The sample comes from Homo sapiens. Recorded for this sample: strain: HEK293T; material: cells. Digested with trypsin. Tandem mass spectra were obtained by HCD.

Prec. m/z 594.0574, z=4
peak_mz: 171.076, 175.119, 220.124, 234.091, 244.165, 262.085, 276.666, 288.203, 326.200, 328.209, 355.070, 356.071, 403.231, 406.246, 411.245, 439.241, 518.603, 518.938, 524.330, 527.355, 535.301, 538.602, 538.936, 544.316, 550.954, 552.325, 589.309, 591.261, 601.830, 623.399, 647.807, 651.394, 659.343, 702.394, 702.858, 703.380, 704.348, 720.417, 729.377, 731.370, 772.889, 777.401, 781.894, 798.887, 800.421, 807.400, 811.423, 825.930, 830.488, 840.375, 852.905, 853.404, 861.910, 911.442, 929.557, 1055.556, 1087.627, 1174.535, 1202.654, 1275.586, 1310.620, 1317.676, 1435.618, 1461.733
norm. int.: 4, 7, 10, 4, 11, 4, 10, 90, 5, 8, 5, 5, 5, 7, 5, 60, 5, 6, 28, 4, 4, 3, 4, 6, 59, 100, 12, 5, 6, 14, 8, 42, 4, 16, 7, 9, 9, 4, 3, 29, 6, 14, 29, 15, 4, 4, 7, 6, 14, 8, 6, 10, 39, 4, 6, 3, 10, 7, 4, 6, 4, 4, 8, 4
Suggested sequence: RGPQLVC[Carbamidomethyl]TGSDDGTVKLWDIR
Certainty: very high, 99%
Chemical formula: C101H165N31O33S; Calculated monoisotopic mass: 2372.1907 Da; Mass error: +4.1 ppm; Share of listed intensity explained: 72%; Bond coverage: 16 of 20; Source protein: U5 small nuclear ribonucleoprotein 40 kDa protein (SNRNP40, Q96DI7); Measured neutral mass: 2372.200 Da; Order not fixed by the main ion series: R1-Q4, G13-T14
Peak identities:
175.119,y(1)+
288.203,y(2)+
403.231,y(3)+
589.309,y(4)+
702.394,y(5)+
830.488,y(6)+
929.557,y(7)+
1087.627,y(9)+
544.316,y(9)++
1202.654,y(10)+
601.830,y(10)++
1317.676,y(11)+
659.343,y(11)++
702.858,y(12)++
1461.733,y(13)+
731.370,y(13)++
781.894,y(14)++
861.910,y(15)++
911.442,y(16)++
439.241,b(4)+
220.124,b(4)++
552.325,b(5)+
276.666,b(5)++
651.394,b(6)+
326.200,b(6)++
811.423,b(7)+
772.889,y(14)-H2O++
852.905,y(15)-H2O++
535.301,b(5)-NH3+
411.245,a(4)+
524.330,a(5)+
623.399,a(6)+
234.091,int. C[Carbamidomethyl]T-CO
262.085,int. C[Carbamidomethyl]T
853.404,y(15)-H2O++ iso1